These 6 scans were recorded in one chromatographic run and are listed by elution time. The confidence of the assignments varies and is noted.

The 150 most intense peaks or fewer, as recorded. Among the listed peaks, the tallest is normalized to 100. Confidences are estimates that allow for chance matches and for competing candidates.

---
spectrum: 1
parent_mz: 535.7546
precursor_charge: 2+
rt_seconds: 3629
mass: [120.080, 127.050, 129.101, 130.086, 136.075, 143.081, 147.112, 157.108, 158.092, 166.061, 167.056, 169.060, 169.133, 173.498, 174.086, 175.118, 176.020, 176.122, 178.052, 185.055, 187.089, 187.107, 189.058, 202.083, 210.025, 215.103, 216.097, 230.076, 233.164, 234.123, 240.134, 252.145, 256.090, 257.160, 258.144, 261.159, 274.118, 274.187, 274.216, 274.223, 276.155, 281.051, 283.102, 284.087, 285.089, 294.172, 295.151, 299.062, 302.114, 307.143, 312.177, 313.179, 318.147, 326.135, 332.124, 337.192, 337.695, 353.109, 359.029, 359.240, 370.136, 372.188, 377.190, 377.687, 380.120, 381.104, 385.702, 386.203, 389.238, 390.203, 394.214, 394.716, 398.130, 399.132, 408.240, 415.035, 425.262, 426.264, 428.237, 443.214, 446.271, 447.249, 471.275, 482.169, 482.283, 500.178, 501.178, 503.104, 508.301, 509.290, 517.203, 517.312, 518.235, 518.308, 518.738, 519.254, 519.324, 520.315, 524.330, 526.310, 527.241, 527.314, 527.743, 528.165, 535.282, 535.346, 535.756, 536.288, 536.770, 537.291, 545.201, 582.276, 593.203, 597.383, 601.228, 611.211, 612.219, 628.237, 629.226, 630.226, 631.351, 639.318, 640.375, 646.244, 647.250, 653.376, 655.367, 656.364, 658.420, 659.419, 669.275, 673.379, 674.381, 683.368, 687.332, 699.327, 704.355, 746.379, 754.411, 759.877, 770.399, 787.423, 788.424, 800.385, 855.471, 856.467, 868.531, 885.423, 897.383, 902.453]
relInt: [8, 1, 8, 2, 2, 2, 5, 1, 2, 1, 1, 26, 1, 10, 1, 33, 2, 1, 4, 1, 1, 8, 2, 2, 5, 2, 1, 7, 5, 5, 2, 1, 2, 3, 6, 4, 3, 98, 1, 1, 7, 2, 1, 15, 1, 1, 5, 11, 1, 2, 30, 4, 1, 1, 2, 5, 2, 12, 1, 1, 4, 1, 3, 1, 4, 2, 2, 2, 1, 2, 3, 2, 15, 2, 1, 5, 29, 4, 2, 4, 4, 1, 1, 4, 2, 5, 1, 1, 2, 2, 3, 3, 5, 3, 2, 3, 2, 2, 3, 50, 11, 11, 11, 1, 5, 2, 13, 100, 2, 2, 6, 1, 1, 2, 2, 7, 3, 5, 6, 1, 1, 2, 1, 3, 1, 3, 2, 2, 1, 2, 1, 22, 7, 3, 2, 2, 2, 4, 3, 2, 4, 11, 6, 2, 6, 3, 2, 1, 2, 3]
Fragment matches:
175.118  y1
312.177  y2
425.262  y3
526.310  y4
673.379  y5
337.192  y5^2+
787.423  y6
394.214  y6^2+
902.453  y7
169.060  b2
284.087  b3
398.130  b4
545.201  b5
646.244  b6
157.108  y1-H2O
158.092  y1-NH3
295.151  y2-NH3
408.240  y3-NH3
508.301  y4-H2O
509.290  y4-NH3
655.367  y5-H2O
770.399  y6-NH3
385.702  y6-NH3^2+
885.423  y7-NH3
443.214  y7-NH3^2+
380.120  b4-H2O
381.104  b4-NH3
528.165  b5-NH3
628.237  b6-H2O
629.226  b6-NH3
256.090  a3
370.136  a4
517.203  a5
527.241  prec-NH3^2+
535.756  prec^2+
202.083  int DN-CO
230.076  int DN
120.080  Imm-F
176.122  y1 isotope
285.089  b3 isotope
313.179  y2 isotope
337.695  y5^2+ isotope
386.203  y6-NH3^2+ isotope
394.716  y6^2+ isotope
399.132  b4 isotope
426.264  y3 isotope
527.314  y4 isotope
527.743  prec-NH3^2+ isotope
630.226  b6-NH3 isotope
647.250  b6 isotope
674.381  y5 isotope
788.424  y6 isotope
Proposed peptide: AN[Ammonia-loss]DNFTIHR, probability 70%
Neutral mass: 1069.495 Da

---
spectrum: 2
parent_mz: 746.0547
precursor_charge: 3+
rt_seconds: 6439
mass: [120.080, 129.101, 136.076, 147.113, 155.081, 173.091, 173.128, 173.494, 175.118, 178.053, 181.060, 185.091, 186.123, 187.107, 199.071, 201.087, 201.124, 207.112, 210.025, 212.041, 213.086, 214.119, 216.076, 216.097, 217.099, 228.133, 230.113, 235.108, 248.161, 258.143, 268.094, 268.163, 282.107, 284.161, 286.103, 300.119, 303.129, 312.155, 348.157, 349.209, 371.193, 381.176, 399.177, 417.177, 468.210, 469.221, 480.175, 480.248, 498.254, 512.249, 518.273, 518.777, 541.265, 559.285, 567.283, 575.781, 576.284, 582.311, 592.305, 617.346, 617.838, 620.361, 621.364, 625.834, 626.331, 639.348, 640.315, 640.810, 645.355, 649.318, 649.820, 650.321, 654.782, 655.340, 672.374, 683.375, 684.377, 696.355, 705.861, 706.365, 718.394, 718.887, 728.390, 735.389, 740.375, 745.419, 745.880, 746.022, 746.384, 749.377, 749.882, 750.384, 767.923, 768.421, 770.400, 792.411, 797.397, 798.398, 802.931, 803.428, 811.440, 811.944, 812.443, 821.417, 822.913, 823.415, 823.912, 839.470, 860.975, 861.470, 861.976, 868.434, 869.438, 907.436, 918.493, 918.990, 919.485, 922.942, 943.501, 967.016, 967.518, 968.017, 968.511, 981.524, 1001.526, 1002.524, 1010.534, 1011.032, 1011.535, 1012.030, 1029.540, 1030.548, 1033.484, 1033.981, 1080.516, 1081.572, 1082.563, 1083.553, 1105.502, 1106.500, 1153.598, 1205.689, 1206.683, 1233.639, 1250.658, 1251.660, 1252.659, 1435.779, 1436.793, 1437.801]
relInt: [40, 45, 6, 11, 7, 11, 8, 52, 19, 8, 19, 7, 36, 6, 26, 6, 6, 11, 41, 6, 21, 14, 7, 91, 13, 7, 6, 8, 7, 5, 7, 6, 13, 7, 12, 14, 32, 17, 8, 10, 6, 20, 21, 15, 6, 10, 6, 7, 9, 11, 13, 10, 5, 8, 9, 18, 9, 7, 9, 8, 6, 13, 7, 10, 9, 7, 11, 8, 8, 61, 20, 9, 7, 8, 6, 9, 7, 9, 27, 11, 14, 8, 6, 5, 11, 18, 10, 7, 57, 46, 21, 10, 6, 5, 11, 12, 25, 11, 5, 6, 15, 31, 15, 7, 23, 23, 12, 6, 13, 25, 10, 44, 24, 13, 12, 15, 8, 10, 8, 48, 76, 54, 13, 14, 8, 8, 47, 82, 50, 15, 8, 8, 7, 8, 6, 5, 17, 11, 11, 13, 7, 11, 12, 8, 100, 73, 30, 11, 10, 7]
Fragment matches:
175.118  y1
469.221  y3
582.311  y4
696.355  y5
797.397  y6
868.434  y7
981.524  y8
1250.658  y11
625.834  y11^2+
1435.779  y13
718.394  y13^2+
767.923  y14^2+
811.440  y15^2+
860.975  y16^2+
918.493  y17^2+
967.016  y18^2+
1010.534  y19^2+
216.097  b2
303.129  b3
1082.563  b11
1153.598  b12
770.400  b16^2+
1233.639  y11-NH3
802.931  y15-NH3^2+
1001.526  y19-H2O^2+
199.071  b2-NH3
286.103  b3-NH3
282.107  int SPD-H2O
300.119  int SPD
312.155  int PDV
498.254  int PDVSV
136.076  Imm-Y
217.099  b2 isotope
626.331  y11^2+ isotope
768.421  y14^2+ isotope
798.398  y6 isotope
803.428  y15-NH3^2+ isotope
811.944  y15^2+ isotope
812.443  y15^2+ 2nd isotope
861.470  y16^2+ isotope
861.976  y16^2+ 2nd isotope
869.438  y7 isotope
918.990  y17^2+ isotope
919.485  y17^2+ 2nd isotope
967.518  y18^2+ isotope
968.017  y18^2+ 2nd isotope
968.511  y18^2+ 3rd isotope
1011.032  y19^2+ isotope
1011.535  y19^2+ 2nd isotope
1012.030  y19^2+ 3rd isotope
1251.660  y11 isotope
1252.659  y11 2nd isotope
1436.793  y13 isotope
1437.801  y13 2nd isotope
Proposed peptide: SQSPDVSVGKPATIATNLYMR isolated at M+1, probability 99%
Chemical formula: C96H159N27O32S
Neutral mass: 2235.142 Da (M+1 peak)

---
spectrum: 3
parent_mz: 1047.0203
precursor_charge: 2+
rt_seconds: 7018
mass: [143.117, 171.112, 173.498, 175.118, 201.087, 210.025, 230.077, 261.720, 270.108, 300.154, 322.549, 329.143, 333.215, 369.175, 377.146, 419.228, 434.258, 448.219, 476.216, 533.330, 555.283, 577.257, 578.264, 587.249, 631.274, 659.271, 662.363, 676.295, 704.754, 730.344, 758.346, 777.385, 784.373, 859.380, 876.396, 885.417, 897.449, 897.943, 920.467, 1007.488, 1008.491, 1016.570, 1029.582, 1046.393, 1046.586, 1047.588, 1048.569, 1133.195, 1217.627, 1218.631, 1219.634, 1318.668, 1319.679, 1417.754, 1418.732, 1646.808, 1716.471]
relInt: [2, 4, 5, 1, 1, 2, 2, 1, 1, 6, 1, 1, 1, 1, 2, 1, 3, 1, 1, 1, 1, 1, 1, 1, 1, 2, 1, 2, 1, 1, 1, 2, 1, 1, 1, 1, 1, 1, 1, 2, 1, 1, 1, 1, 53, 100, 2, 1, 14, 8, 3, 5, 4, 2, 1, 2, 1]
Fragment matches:
333.215  y3
434.258  y4
533.330  y5
662.363  y6
920.467  y8
1007.488  y9
1217.627  y11
1318.668  y12
1417.754  y13
1646.808  y15
897.449  y16^2+
171.112  b2
300.154  b3
676.295  b6
876.396  b8
659.271  b6-NH3
758.346  b7-NH3
859.380  b8-NH3
143.117  a2
201.087  int AE
230.077  int N[Deamidated]N
329.143  int N[Deamidated]NV
377.146  int FN[Deamidated]N
476.216  int FN[Deamidated]NV
897.943  y16^2+ isotope
1008.491  y9 isotope
1218.631  y11 isotope
1219.634  y11 2nd isotope
1319.679  y12 isotope
Proposed peptide: VAEFN[Deamidated]NVTPLSEEEVTSVK, probability 55%; else VAEFNN[Deamidated]VTPLSEEEVTSVK, probability 45%
The site of the modification is ambiguous.
Neutral mass: 2092.026 Da

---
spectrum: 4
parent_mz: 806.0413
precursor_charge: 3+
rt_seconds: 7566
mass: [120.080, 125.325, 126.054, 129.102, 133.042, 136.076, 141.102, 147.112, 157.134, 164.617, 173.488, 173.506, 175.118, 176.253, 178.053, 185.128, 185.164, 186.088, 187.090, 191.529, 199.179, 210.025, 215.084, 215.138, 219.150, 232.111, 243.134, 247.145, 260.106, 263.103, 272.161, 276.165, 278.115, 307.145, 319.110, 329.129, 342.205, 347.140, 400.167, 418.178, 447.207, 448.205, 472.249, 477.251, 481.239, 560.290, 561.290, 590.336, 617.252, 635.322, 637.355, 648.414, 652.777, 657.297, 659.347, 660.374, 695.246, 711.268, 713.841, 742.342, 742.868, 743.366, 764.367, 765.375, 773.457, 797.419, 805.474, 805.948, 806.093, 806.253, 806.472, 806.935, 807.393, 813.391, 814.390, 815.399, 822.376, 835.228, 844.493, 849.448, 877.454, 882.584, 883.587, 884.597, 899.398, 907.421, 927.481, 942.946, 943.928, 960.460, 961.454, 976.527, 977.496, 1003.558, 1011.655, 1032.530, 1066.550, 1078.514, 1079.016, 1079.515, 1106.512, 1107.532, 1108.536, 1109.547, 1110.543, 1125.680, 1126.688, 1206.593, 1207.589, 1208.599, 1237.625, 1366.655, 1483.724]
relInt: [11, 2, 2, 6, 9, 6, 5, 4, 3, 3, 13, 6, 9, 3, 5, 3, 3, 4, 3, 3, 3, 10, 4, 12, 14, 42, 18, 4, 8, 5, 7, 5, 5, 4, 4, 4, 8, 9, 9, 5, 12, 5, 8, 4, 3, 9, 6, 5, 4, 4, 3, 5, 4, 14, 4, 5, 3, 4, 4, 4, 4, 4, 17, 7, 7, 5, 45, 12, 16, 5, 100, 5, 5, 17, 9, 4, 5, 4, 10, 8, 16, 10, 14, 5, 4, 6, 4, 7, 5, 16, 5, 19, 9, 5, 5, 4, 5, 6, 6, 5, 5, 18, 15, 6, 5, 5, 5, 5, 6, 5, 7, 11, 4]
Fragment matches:
175.118  y1
276.165  y2
657.297  y5
813.391  y7
960.460  y8
1107.532  y9
1206.593  y10
713.841  y12^2+
1483.724  y13
742.342  y13^2+
907.421  y16^2+
942.946  y17^2+
1078.514  y20^2+
260.106  b2
347.140  b3
418.178  b4
329.129  b3-H2O
400.167  b4-H2O
133.042  a1
232.111  a2
272.161  int SAL
278.115  int GGY
120.080  Imm-F
136.076  Imm-Y
814.390  y7 isotope
815.399  y7 2nd isotope
1079.016  y20^2+ isotope
1079.515  y20^2+ 2nd isotope
1108.536  y9 isotope
1109.547  y9 2nd isotope
1110.543  y9 3rd isotope
1207.589  y10 isotope
1208.599  y10 2nd isotope
Proposed peptide: C[Carbamidomethyl]VSALANSEGGYVFFGVHDETR isolated at M+1, probability 99%
Chemical formula: C105H155N29O35S
Neutral mass: 2415.102 Da (M+1 peak)

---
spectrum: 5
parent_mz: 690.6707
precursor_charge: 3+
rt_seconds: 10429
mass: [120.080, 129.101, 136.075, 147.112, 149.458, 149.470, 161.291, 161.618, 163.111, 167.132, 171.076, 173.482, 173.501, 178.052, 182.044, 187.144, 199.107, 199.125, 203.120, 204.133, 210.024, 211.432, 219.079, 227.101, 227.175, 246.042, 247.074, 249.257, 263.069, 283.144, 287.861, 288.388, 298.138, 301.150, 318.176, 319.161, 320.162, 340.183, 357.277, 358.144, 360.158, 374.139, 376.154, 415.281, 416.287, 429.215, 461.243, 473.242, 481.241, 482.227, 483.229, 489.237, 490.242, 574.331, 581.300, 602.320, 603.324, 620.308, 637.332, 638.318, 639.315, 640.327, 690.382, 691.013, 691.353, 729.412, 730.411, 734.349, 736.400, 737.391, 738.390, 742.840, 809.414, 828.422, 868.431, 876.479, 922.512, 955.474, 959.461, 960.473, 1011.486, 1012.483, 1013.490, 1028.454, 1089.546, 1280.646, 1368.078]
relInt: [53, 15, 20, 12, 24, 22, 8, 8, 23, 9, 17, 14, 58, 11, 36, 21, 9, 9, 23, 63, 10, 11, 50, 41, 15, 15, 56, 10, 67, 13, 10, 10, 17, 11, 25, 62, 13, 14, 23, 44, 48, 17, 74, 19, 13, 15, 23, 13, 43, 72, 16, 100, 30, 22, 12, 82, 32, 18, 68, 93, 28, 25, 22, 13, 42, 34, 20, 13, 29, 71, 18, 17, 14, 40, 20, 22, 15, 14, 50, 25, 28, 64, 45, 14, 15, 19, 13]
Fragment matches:
147.112  y1
204.133  y2
319.161  y3
482.227  y4
581.300  y5
638.318  y6
737.391  y7
868.431  y8
955.474  y9
1012.483  y10
263.069  b2
376.154  b3
489.237  b4
602.320  b5
828.422  b7
959.461  b8
129.101  y1-H2O
301.150  y3-H2O
358.144  b3-H2O
461.243  a4
574.331  a5
199.107  int PE-CO
219.079  int SM
227.101  int PE
227.175  int II
320.162  int GVY
360.158  int EMV
136.075  Imm-Y
483.229  y4 isotope
490.242  b4 isotope
603.324  b5 isotope
738.390  y7 isotope
1013.490  y10 isotope
Proposed peptide: DM[Oxidation]IILPEMVGSMVGVYN[Deamidated]GK, probability 95%
Chemical formula: C90H148N20O29S3
Precursor mass error: +0.9 ppm
Neutral mass: 2068.990 Da

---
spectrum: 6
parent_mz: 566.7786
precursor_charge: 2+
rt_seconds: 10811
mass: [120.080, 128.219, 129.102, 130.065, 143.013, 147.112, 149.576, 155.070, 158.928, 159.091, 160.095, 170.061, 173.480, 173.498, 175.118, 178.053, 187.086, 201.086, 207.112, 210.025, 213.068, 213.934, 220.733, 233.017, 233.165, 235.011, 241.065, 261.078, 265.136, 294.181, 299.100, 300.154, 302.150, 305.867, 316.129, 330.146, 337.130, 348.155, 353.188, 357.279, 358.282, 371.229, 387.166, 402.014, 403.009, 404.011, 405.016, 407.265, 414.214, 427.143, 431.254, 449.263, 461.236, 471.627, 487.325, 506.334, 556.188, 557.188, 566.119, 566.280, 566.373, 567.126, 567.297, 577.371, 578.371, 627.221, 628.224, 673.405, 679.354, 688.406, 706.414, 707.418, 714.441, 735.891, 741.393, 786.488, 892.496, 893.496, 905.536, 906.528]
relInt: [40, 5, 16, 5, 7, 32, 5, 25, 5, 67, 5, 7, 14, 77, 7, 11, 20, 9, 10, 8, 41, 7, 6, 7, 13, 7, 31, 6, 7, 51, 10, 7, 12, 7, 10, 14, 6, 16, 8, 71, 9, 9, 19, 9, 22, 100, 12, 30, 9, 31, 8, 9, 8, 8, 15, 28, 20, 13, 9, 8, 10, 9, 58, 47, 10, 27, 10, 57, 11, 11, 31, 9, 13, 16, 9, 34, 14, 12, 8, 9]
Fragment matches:
147.112  y1
294.181  y2
407.265  y3
506.334  y4
577.371  y5
706.414  y6
892.496  y7
241.065  b2
427.143  b3
556.188  b4
627.221  b5
129.102  y1-H2O
688.406  y6-H2O
213.068  a2
300.154  int EAV
387.166  int WEA
120.080  Imm-F
159.091  Imm-W
160.095  Imm-W isotope
557.188  b4 isotope
578.371  y5 isotope
628.224  b5 isotope
707.418  y6 isotope
893.496  y7 isotope
Proposed peptide: C[Pyro-carbamidomethyl]PWEAVIFK, probability 75%
Neutral mass: 1131.543 Da

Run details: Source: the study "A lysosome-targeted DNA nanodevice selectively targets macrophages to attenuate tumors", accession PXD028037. The sample under study is from Mus musculus. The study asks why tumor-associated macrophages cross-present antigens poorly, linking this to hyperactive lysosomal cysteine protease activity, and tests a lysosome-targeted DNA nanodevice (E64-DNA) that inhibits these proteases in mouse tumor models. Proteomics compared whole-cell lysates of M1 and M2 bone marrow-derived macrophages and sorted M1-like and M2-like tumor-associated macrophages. The digest was prepared with trypsin. The fragmentation method was HCD, and the measurements were made on Orbitrap Fusion Lumos.